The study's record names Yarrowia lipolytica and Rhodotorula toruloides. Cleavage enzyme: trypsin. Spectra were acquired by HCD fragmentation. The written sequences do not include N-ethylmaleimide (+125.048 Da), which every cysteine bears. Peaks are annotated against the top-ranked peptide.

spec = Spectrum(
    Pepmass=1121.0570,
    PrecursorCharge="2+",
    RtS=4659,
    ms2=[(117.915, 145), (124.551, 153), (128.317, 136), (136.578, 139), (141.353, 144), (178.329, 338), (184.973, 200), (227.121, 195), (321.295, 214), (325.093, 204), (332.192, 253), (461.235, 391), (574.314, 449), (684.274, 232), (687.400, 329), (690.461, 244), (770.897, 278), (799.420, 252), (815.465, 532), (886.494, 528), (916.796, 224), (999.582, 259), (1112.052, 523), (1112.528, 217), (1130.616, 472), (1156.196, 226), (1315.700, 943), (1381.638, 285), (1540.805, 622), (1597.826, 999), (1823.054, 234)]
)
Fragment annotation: 332.19 [y3 +NAK]; 461.24 [y4 +E]; 574.31 [y5 +L]; 687.40 [y6 +L]; 815.47 [y8 +GA]; 886.49 [y9 +A]; 999.58 [y10 +I]; 1130.62 [y11 +M]; 1315.70 [y14 +GGA]; 1540.81 [y16 +PQ]; 770.90 [y16 2+]; 1597.83 [y17 +G]; 799.42 [y17 2+]; 684.27 [b7-NH3]; 1112.05 [prec-H2O 2+]; 1112.53 [prec-NH3 2+]
Peptide call: LNNNGMGPQGGAMIAGALLENAK (very strong, 99%)
PTMs: none; Molecular formula: C93H157N29O31S2; Monoisotopic mass: 2240.1042 Da; Precursor error: -2.1 ppm; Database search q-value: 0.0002; Observed mass: 2240.099 Da